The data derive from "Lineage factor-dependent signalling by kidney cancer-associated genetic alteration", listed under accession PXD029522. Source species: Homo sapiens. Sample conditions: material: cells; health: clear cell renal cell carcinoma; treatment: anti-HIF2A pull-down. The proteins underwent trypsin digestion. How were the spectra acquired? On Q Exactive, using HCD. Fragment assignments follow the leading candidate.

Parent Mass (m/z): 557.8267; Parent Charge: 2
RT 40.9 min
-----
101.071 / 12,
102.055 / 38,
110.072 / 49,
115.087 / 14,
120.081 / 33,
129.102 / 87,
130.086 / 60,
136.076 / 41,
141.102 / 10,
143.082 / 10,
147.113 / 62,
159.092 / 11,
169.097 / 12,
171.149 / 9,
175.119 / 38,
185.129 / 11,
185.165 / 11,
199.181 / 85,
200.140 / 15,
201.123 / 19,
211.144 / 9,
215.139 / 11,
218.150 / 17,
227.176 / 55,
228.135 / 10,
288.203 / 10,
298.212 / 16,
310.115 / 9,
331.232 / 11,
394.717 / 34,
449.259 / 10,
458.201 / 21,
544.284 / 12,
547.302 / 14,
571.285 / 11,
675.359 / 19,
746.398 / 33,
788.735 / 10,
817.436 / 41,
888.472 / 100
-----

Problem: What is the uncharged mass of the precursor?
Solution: First m/z − 1.00728, then × 2: 1113.639 Da.

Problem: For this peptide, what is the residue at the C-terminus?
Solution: That is arginine (R).

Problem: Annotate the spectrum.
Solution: y1 at 175.119, y2 at 288.203, y4 at 547.302, y5 at 675.359, y6 at 746.398, y7 at 817.436, y8 at 888.472, b2 at 227.176, b3 at 298.212, a2 at 199.181, Q immonium at 101.071

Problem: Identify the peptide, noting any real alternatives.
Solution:
1. LLAAAQQMLR | 99%

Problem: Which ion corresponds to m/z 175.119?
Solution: m/z 175.119 corresponds to y1, i.e. the last residue (R), charge 1+.

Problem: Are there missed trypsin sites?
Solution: It has none.

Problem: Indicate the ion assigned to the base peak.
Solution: That's y8 at m/z 888.472, in other words the last 8 residues (AAAQQMLR), charge 1+.